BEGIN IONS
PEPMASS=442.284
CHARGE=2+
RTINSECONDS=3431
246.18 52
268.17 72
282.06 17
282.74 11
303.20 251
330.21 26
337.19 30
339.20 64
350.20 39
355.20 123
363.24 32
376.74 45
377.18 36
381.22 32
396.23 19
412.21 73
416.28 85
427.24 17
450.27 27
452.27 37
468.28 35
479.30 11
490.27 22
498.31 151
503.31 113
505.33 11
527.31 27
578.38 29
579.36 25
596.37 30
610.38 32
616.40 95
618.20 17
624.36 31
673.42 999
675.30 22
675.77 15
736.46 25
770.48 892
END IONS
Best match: LPGISIGVK, high
Elemental formula: C41H74N10O11 | Intensity explained: 77% | Backbone bonds with an ion: 7 of 8 | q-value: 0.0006 | Protein match: PKD domain-containing protein (SAMN05444388_101678, A0A1M5H2U2) | Residues: 460-468 | Organism: Flavobacterium johnsoniae | Precursor neutral mass: 882.553 Da | Peptide ends: one end was not made by the enzyme
Labelled peaks: {"y2+": 246.18, "y3+": 303.20, "y4+": 416.28, "y5+": 503.31, "y6+": 616.40, "y7+": 673.42, "y8+": 770.48, "b3+": 268.17, "b5+": 468.28, "y8-H2O++": 376.74, "b4-H2O+": 363.24, "b5-H2O+": 450.27, "int(PGIS)": 355.20}

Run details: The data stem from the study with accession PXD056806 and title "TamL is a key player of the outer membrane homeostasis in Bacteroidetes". The sample originates from Flavobacterium johnsoniae. Recorded for this sample: medium: CYE medium. Digestion: trypsin. Tandem mass spectra were obtained on timsTOF Pro.